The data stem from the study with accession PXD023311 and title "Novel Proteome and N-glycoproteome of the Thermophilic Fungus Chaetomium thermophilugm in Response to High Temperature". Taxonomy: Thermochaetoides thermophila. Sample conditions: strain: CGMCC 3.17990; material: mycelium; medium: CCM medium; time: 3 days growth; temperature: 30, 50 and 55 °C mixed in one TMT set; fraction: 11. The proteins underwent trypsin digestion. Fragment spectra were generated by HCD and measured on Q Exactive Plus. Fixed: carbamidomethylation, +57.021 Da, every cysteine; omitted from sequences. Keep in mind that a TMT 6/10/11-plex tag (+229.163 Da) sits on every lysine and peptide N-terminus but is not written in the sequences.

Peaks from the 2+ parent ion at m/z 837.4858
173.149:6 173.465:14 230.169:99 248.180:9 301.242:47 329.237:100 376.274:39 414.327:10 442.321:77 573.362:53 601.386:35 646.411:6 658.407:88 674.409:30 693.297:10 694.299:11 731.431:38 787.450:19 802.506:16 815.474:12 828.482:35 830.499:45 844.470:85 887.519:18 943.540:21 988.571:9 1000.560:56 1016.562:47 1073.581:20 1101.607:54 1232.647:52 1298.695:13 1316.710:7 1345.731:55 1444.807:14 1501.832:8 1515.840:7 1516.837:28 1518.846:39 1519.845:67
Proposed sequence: VIMTGVGEGPQK, very high, 99%
Mods: only the fixed ones | Chemical formula: C68[13C]8H130N16[15N]2O21S | Protein match: Diphosphomevalonate decarboxylase (CTHT_0020910, G0S3G3) | Location: 368-379 | Protein's organism: Chaetomium thermophilum | Observed mass: 1672.957 Da | Residues whose order the peaks leave open: P10-Q11
Annotation: 376.274 (y1 +K), 601.386 (y3 +PQ), 658.407 (y4 +G), 787.450 (y5 +E), 844.470 (y6 +G), 943.540 (y7 +V), 1000.560 (y8 +G), 1101.607 (y9 +T), 1232.647 (y10 +M), 1345.731 (y11 +I), 329.237 (b1 +V), 442.321 (b2 +I), 573.362 (b3 +M), 674.409 (b4 +T), 731.431 (b5 +G), 830.499 (b6 +V), 887.519 (b7 +G), 1016.562 (b8 +E), 1073.581 (b9 +G), 1298.695 (b11 +PQ), 301.242 (a1), 414.327 (a2), 646.411 (a4), 802.506 (a6), 988.571 (a8), 828.482 (precursor-H2O 2+), 230.169 (whole tag)